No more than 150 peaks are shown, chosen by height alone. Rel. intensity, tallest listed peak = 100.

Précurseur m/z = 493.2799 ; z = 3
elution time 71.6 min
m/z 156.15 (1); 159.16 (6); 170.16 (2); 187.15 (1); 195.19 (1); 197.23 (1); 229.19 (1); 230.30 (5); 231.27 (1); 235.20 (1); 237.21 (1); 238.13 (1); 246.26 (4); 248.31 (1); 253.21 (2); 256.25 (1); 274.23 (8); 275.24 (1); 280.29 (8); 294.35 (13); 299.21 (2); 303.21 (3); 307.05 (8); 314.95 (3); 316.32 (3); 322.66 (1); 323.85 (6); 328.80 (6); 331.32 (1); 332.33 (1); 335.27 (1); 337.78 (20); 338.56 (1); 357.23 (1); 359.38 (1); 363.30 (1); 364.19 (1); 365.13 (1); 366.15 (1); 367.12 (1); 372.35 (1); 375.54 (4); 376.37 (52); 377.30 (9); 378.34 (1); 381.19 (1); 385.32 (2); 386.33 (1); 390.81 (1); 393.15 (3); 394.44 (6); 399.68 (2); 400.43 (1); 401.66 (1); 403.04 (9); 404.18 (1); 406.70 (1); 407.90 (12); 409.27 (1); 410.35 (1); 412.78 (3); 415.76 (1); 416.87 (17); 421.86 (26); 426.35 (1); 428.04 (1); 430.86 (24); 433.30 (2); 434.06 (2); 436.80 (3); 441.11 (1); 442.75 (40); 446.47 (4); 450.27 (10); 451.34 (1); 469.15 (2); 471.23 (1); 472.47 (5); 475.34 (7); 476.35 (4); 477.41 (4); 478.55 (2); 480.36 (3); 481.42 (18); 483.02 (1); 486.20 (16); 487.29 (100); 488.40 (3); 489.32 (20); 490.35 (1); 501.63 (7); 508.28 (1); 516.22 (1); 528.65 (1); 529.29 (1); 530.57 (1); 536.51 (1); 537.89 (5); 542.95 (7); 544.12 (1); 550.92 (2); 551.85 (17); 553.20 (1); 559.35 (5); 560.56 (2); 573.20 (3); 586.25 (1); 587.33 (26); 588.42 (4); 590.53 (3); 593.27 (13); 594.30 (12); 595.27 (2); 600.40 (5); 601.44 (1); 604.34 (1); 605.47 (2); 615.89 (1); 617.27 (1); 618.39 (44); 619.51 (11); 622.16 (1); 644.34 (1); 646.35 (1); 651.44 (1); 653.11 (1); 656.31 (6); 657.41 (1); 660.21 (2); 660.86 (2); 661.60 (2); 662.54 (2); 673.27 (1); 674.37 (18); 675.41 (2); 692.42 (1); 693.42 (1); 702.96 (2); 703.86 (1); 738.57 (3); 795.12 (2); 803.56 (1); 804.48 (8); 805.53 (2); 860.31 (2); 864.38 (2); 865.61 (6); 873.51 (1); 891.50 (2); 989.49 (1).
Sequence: (+229.16)-YGHSWEIK(+229.16)
Estimated confidence: almost certain
Other contenders: none
Molecular formula: C64[13C]8H106N14[15N]2O17 | Theoretical neutral mass: 1476.8131 Da | Share of listed intensity explained: 58% | Protein match: CRE-TAG-53 protein (PAPYR_2922, A0ABQ8UND7) | Species: Paratrimastix pyriformis | Precursor neutral mass: 1476.818 Da | Order not shown by the fragments: none
Labelled peaks: 487.29 -> precursor-18^3, 376.37 -> y1, 618.39 -> y3, 587.33 -> b3, 421.86 -> b5-18^2, 430.86 -> b5^2, 489.32 -> y2, 337.78 -> b4^2, 674.37 -> b4, 551.85 -> b7^2, 486.20 -> b6-18^2, 294.35 -> b3^2, 619.51 -> y3 13C, 450.27 -> b2, 377.30 -> y1 13C, 403.04 -> y4^2, 804.48 -> y4, 656.31 -> b4-18, 159.16 -> imm. W, 600.40 -> y3-18, 559.35 -> a3, 588.42 -> b3 13C, 446.47 -> y5^2, 393.15 -> b1, 675.41 -> b4 13C, 891.50 -> y5, 805.53 -> y4 13C, 451.34 -> b2 13C, 490.35 -> y2 13C, 601.44 -> y3-18 13C, 657.41 -> b4-18 13C

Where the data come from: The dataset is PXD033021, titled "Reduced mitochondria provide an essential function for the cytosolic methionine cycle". The analysed material came from Paratrimastix pyriformis. The sample: material: cells; tmt channels: differential centrifugation subcellular fractions (LOPIT). Proteins were digested with trypsin. Setup: Orbitrap Fusion, CID. Fragment masses are of low resolution, good to about 0.5 m/z.